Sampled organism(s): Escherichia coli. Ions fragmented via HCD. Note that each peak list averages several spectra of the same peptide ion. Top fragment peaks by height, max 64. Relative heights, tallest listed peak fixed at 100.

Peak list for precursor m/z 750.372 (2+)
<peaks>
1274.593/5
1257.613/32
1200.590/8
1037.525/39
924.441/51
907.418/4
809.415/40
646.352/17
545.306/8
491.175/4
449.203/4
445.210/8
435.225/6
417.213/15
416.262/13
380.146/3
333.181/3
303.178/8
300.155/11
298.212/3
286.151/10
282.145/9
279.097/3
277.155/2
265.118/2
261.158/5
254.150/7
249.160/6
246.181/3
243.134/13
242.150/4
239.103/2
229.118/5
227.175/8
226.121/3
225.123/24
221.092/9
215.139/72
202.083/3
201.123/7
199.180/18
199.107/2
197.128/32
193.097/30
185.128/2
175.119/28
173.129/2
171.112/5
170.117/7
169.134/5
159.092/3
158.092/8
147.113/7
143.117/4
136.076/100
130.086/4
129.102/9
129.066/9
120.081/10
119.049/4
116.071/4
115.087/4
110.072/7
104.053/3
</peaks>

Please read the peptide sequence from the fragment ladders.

The precursor ion at m/z 750.372 carries charge 2+, so its neutral mass is 1498.729 Da.

For the y series, read from the C-terminus and start from water plus a proton (19.018):
y1 175.119: +156.101 = R
y2 303.178: +128.059 = Q
y3 416.262: +113.084 = L/I
y4 545.306: +129.044 = E
y5 646.352: +101.046 = T
y6 809.415: +163.063 = Y
y7 924.441: +115.026 = D
y8 1037.525: +113.084 = L/I
y9 1200.590: +163.065 = Y
y10 1257.613: +57.023 = G
Step from the final y ion to the whole peptide (MH+): 242.12 = a gap (could be E + L/I, or K + N, in either order)

b-ion ladder, read starting at the N-terminus, from a single proton (1.007):
b2 243.134: +242.127 = a gap (could be E + L/I, or K + N, in either order)
b3 300.155: +57.021 = G

What the steps support is (242.127 Da)GYLDYTELQR; they leave the rest open. Leu and Ile weigh the same, so both are written L.

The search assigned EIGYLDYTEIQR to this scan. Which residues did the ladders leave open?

EI weighs 242.127, for the gap of 242.127.
The whole peptide comes to 1498.730 Da, against 1498.729 measured.

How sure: 99%
Fragment assignments: 136.076 imm. Y; 143.117 int. IG-CO; 158.092 y1-NH3; 171.112 int. IG; 175.119 y1; 193.097 int. GY-CO; 201.123 int. LD-CO; 215.139 a2; 221.092 int. GY; 225.123 b2-H2O; 229.118 int. LD; 242.150 int. IQ; 243.134 b2; 249.160 int. YL-CO; 265.118 int. YT; 277.155 int. YL; 279.097 int. DY; 282.145 b3-H2O; 286.151 y2-NH3; 300.155 b3; 303.178 y2; 380.146 int. DYT; 416.262 y3; 445.210 b4-H2O; 449.203 int. GYLD; 545.306 y4; 646.352 y5; 809.415 y6; 907.418 y7-NH3; 924.441 y7; 1037.525 y8; 1200.590 y9; 1257.613 y10